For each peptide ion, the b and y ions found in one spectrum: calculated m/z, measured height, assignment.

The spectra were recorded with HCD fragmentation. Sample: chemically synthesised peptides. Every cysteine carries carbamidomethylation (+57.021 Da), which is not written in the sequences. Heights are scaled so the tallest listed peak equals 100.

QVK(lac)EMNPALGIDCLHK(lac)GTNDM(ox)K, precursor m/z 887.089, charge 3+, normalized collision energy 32
(147.113 36) [y1] / (228.134 45) [b2] / (294.148 68) [y2] / (401.692 8) [b6^2+] / (409.175 10) [y3] / (428.250 22) [b3] /
(441.205 3) [y7^2+] / (450.218 3) [b7^2+] / (485.737 1) [b8^2+] / (523.218 8) [y4] / (542.279 6) [b9^2+] / (624.266 14) [y5] /
(681.287 55) [y6] / (802.376 9) [b6] / (881.403 100) [y7] / (970.466 6) [b8] / (989.990 6) [b16^2+] / (1018.462 45) [y8] /
(1069.024 4) [b18^2+] / (1083.550 9) [b9] / (1126.046 3) [b19^2+] / (1576.709 5) [y13]

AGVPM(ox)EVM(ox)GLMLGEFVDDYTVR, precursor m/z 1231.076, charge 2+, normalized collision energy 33
(175.119 100) [y1] / (228.134 25) [b3] / (538.298 21) [y4] / (601.265 19) [b6] / (653.325 36) [y5] / (1014.489 26) [y8] /
(1200.553 32) [y10] / (1313.637 29) [y11] / (1444.678 23) [y12] / (1614.783 20) [y14]

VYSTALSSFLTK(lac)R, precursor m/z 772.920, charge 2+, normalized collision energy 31
(175.119 64) [y1] / (263.139 45) [b2] / (350.171 13) [b3] / (412.237 2) [y6^2+] / (455.753 1) [y7^2+] / (476.283 30) [y3] /
(512.295 11) [y8^2+] / (522.256 14) [b5] / (589.367 24) [y4] / (722.372 1) [b7] / (736.435 23) [y5] / (823.467 54) [y6] /
(910.499 100) [y7] / (956.472 2) [b9] / (1023.583 63) [y8] / (1094.620 34) [y9] / (1195.668 19) [y10] / (1282.700 67) [y11] /
(1445.763 4) [y12]

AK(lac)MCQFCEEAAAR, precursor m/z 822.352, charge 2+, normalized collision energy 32
(175.119 11) [y1] / (246.156 11) [y2] / (272.160 100) [b2] / (317.193 10) [y3] / (388.230 15) [y4] / (403.201 22) [b3] /
(403.677 1) [y7^2+] / (517.273 10) [y5] / (563.232 1) [b4] / (564.220 1) [b8^2+] / (646.315 14) [y6] / (806.346 1) [y7] /
(1469.586 5) [b12]

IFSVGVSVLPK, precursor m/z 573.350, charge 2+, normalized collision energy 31
(147.113 37) [y1] / (244.166 100) [y2] / (261.160 87) [b2] / (348.192 39) [b3] / (350.224 1) [y7^2+] / (357.250 26) [y3] /
(399.758 2) [y8^2+] / (447.260 6) [b4] / (504.282 7) [b5] / (516.808 3) [y10^2+] / (543.350 26) [y5] / (642.419 16) [y6] /
(699.440 58) [y7] / (789.451 5) [b8] / (798.508 29) [y8] / (885.540 97) [y9] / (1032.609 22) [y10]

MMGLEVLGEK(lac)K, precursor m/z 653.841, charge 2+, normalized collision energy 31
(147.113 34) [y1] / (263.088 53) [b2] / (320.110 73) [b3] / (323.692 1) [y5^2+] / (347.229 50) [y2] / (433.194 6) [b4] /
(476.271 10) [y3] / (494.290 3) [y8^2+] / (522.800 1) [y9^2+] / (533.293 70) [y4] / (562.236 3) [b5] / (588.321 1) [y10^2+] /
(646.377 64) [y5] / (661.305 3) [b6] / (745.445 38) [y6] / (874.488 63) [y7] / (960.453 1) [b9] / (987.572 10) [y8] /
(1044.594 100) [y9] / (1175.634 18) [y10]